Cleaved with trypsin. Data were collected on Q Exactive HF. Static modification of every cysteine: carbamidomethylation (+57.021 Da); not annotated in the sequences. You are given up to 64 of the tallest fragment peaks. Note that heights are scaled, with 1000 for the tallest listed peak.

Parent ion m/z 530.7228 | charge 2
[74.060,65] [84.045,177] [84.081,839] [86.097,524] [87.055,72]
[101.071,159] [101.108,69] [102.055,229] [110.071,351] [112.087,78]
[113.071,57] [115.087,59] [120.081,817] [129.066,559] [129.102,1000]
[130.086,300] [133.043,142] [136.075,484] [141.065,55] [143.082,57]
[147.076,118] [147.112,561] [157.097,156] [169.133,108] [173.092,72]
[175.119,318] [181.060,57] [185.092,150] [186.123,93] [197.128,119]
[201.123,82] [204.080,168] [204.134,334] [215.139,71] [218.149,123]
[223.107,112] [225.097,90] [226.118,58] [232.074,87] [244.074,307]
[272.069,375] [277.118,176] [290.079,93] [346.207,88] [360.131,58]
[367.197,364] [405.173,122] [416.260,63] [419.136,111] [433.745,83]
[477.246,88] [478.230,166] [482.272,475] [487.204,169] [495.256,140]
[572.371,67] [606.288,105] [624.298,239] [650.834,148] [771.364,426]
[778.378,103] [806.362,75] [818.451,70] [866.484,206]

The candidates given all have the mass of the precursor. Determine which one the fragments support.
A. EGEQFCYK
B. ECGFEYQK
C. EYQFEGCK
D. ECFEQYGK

Result: D, ECFEQYGK. b and y ions matched to peaks: 1 for A, 3 for B, 1 for C and 7 for D.

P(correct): 0.99
Peak annotations: 147.112 y(1)+; 204.134 y(2)+; 367.197 y(3)+; 495.256 y(4)+; 624.298 y(5)+; 771.364 y(6)+; 290.079 b(2)+; 129.102 y(1)-H2O+; 130.086 y(1)-NH3+; 186.123 y(2)-H2O+; 477.246 y(4)-H2O+; 478.230 y(4)-NH3+; 606.288 y(5)-H2O+; 272.069 b(2)-H2O+; 419.136 b(3)-H2O+; 102.055 a(1)+; 405.173 int(FEQ); 84.045 imm(E-H2O); 84.081 imm(K-NH3); 101.071 imm(Q); 101.108 imm(K); 120.081 imm(F); 133.043 imm(C(cam)); 136.075 imm(Y)